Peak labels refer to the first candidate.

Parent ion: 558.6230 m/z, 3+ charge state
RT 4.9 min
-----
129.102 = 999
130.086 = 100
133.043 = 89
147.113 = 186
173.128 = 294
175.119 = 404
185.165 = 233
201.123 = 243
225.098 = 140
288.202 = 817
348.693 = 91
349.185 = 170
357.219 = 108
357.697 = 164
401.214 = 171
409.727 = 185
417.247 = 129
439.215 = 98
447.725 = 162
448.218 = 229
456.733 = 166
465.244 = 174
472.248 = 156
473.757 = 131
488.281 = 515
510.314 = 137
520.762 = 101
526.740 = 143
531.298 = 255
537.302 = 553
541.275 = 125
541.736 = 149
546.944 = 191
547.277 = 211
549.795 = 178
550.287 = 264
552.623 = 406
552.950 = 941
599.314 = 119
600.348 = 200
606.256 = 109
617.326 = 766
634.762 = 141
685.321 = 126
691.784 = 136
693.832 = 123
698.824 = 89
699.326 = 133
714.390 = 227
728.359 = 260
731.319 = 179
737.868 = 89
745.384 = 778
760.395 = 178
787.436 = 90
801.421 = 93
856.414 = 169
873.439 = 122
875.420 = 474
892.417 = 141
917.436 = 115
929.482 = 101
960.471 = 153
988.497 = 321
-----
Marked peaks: 175.12 = y1, 288.20 = y2, 417.25 = y3, 488.28 = y4, 617.33 = y5, 745.38 = y6, 873.44 = y7, 960.47 = y8, 201.12 = b2, 357.22 = b3, 472.25 = b4, 600.35 = b5, 714.39 = b6, 357.70 = b6^2, 801.42 = b7, 401.21 = b7^2, 929.48 = b8, 465.24 = b8^2, 693.83 = b12^2, 599.31 = y5-H2O, 728.36 = y6-NH3, 856.41 = y7-NH3, 348.69 = b6-H2O^2, 349.19 = b6-NH3^2, 456.73 = b8-NH3^2, 520.76 = b9-NH3^2, 685.32 = b12-NH3^2, 173.13 = a2, 552.62 = precursor-H2O^3, 552.95 = precursor-NH3^3
Proposed sequence: SLRDKNSQQEAELR
Reliability: 0.99
Not ruled out: n/a
Modified residues: none
Molecular formula: C67H116N24O26
Calculated monoisotopic mass: 1672.8493 Da
Mass error: -1.2 ppm
Intensity explained: 54%
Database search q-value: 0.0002
Neutral mass: 1672.847 Da
Residues the ladder does not order: S1-L2

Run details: Peptides were generated by digestion with trypsin. Peptide fragmentation: HCD.